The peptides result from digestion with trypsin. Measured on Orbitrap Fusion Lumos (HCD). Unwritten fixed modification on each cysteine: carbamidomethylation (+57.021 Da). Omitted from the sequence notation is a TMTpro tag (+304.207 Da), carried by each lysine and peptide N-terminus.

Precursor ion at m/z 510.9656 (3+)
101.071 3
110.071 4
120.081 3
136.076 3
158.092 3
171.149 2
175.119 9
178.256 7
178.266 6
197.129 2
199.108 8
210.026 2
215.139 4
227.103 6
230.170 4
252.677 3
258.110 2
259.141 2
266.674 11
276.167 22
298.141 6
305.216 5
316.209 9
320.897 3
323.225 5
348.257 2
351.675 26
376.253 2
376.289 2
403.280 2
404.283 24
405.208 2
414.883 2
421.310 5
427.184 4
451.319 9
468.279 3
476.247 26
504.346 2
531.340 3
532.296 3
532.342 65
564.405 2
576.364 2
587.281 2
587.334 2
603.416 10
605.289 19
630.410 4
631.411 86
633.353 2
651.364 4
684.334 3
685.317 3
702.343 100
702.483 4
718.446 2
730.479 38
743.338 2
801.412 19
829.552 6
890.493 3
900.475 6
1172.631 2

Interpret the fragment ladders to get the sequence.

With m/z 510.9656 and charge 3+, the precursor has a neutral mass of 1529.875 Da.

The y series goes from the C-terminus, and its starting value is water plus a proton (19.018):
y1 175.119: +156.101 = R
y2 276.167: +101.048 = T
y3 405.208: +129.041 = E
y4 476.247: +71.039 = A
y5 605.289: +129.042 = E
y6 702.343: +97.054 = P
y7 801.412: +99.069 = V
y8 900.475: +99.063 = V
Remainder from the last y ion to MH+: 630.41 = an unread stretch

Stepping through the b ions from the N-terminus, beginning from a proton (1.007):
b1 404.283: +403.276 = V with the terminal +304.21
b2 532.342: +128.059 = Q
b3 631.411: +99.069 = V
b4 730.479: +99.068 = V
b5 829.552: +99.073 = V

The peptide comes out as VQVVVPEAETR, calculated mass 1529.874 Da.

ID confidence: 0.99
What each peak is: 101.071 is imm Q; 158.092 is y1-NH3; 175.119 is y1; 197.129 is internal-VP; 199.108 is internal-PE-CO; 227.103 is internal-PE; 259.141 is y2-NH3; 276.167 is y2; 298.141 is internal-PEA; 305.216 is whole tag; 351.675 is y6++; 376.289 is a1; 404.283 is b1; 405.208 is y3; 427.184 is internal-PEAE; 476.247 is y4; 504.346 is a2; 532.342 is b2; 587.281 is y5-H2O; 603.416 is a3; 605.289 is y5; 631.411 is b3; 684.334 is y6-H2O; 685.317 is y6-NH3; 702.343 is y6; 702.483 is a4; 730.479 is b4; 801.412 is y7; 829.552 is b5; 900.475 is y8